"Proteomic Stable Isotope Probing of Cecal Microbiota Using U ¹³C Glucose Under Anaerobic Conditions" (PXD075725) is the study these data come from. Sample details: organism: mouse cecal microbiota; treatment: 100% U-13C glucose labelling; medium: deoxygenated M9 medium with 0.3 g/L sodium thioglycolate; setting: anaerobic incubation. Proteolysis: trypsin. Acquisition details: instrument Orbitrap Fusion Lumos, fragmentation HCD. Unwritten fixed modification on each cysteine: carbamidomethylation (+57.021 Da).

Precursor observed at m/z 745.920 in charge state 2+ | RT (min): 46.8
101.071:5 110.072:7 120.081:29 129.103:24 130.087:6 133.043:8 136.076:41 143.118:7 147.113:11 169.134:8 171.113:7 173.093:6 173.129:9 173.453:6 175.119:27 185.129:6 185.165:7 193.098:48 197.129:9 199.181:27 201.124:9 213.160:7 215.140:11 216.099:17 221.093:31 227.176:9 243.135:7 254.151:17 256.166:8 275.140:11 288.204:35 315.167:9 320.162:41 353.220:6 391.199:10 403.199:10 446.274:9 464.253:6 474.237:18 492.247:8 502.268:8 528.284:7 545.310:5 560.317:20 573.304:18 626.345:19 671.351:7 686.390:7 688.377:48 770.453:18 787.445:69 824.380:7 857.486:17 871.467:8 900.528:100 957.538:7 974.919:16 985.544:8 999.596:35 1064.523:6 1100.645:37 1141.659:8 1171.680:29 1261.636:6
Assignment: GYVATVLVQNGTLR
ID confidence: firm, 99%
Molecular formula: C66H111N19O20
Monoisotopic mass: 1489.8253 Da
Share of listed intensity explained: 66%
Bonds covered: 11 of 13
Precursor neutral mass: 1489.825 Da
Interpreted peaks: 175.119 [y(1)+], 288.204 [y(2)+], 446.274 [y(4)+], 560.317 [y(5)+], 688.377 [y(6)+], 787.445 [y(7)+], 900.528 [y(8)+], 999.596 [y(9)+], 1100.645 [y(10)+], 1171.680 [y(11)+], 221.093 [b(2)+], 320.162 [b(3)+], 391.199 [b(4)+], 492.247 [b(5)+], 671.351 [y(6)-NH3+], 474.237 [b(5)-H2O+], 573.304 [b(6)-H2O+], 686.390 [b(7)-H2O+], 193.098 [a(2)+], 464.253 [a(5)+], 143.118 [int(VA-CO)], 171.113 [int(VA)], 173.093 [int(AT)], 173.129 [int(TV-CO)], 185.165 [int(VL-CO)], 197.129 [int(TL-H2O)], 201.124 [int(TV)], 213.160 [int(VL)], 215.140 [int(TL)], 101.071 [imm. Q], 136.076 [imm. Y]